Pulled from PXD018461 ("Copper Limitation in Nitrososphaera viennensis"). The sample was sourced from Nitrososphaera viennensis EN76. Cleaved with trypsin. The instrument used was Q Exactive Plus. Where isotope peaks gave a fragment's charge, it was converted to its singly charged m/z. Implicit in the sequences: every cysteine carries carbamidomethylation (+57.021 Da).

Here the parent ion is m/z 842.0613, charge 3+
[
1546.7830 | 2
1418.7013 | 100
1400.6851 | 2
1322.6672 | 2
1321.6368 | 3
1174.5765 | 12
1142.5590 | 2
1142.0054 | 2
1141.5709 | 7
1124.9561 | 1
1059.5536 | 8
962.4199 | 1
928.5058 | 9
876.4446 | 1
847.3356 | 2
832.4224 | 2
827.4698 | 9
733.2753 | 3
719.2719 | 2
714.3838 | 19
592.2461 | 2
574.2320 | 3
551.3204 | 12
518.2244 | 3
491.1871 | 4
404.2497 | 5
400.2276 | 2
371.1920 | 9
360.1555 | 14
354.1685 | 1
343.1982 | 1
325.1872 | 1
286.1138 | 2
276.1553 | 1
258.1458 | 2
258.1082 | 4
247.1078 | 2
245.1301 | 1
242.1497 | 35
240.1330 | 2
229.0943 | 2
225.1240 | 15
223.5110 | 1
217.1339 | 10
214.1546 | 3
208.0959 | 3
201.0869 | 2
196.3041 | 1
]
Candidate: IQEYDTNNGAPFDMTIYFKEK
Estimated confidence: very high
Competing matches: -
Modified residues: none
Formula: C114H166N26O37S
Precursor error: -0.3 ppm
Share of listed intensity explained: 87%
Residues whose order the peaks leave open: I1-Q2, Y4-N8, G9-A10, E20-K21
Peak labels: 276.1553: y2 | 404.2497: y3 | 551.3204: y4 | 714.3838: y5 | 827.4698: y6 | 928.5058: y7 | 1059.5536: y8 | 1174.5765: y9 | 1321.6368: y10 | 1418.7013: y11 | 1546.7830: y13 | 1142.0054: y19++ | 242.1497: b2 | 371.1920: b3 | 258.1458: y2-H2O | 1400.6851: y11-H2O | 225.1240: b2-NH3 | 354.1685: b3-NH3 | 847.3356: b7-NH3 | 214.1546: a2 | 343.1982: a3 | 217.1339: int(PF-CO) | 229.0943: int(NN) | 245.1301: int(PF) | 258.1082: int(QE) | 286.1138: int(NNG) | 360.1555: int(PFD) | 592.2461: int(PFDMT)